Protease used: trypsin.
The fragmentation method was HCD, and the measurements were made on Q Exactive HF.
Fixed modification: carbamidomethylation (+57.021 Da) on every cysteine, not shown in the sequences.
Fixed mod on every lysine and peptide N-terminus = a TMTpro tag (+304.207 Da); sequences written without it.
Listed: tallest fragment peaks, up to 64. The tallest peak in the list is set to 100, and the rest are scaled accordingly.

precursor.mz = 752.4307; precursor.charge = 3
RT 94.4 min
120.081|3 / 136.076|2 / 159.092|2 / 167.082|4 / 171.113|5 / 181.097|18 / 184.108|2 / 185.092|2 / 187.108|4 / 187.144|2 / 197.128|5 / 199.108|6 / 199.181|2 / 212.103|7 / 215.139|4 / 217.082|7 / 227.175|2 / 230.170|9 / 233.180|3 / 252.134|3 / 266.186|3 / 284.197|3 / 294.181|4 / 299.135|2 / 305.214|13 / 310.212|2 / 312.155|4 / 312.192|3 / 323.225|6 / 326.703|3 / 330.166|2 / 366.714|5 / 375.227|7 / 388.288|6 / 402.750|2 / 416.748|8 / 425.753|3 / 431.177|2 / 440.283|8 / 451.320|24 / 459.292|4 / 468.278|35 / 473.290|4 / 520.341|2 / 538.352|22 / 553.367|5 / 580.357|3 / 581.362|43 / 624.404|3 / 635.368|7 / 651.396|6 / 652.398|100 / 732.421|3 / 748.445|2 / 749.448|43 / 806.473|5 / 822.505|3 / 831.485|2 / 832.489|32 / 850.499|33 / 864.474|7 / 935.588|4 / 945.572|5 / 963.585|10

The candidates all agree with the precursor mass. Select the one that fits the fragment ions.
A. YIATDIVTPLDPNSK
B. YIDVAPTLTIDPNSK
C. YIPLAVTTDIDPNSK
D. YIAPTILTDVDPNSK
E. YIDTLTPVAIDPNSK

The answer is D, YIAPTILTDVDPNSK. b and y ions with a match: 9 for A, 9 for B, 9 for C, 11 for D and 9 for E.

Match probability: 99%
Explained peaks: y(1)+ at 451.32, y(2)+ at 538.35, y(3)++ at 326.70, y(4)++ at 375.23, y(5)+ at 864.47, b(1)+ at 468.28, b(2)+ at 581.36, b(3)+ at 652.40, b(4)+ at 749.45, b(5)+ at 850.50, b(6)+ at 963.59, y(2)-H2O+ at 520.34, y(3)-NH3+ at 635.37, y(4)-NH3+ at 732.42, y(4)-NH3++ at 366.71, b(5)-H2O+ at 832.49, b(6)-H2O+ at 945.57, a(1)+ at 440.28, a(2)+ at 553.37, a(3)+ at 624.40, a(5)+ at 822.51, a(6)+ at 935.59, int PT-CO at 171.11, int PT-H2O at 181.10, int PN-CO at 184.11, int TI-CO at 187.14, int TI-H2O at 197.13, int PT at 199.11, int IL-CO at 199.18, int PN at 212.10, int TI at 215.14, int TD at 217.08, int IL at 227.18, int PTI-H2O at 294.18, int PNS at 299.14, int VDP at 312.16, int PTI at 312.19, int LTD at 330.17, int TDVD at 431.18, Imm-Y at 136.08, tag ion at 305.21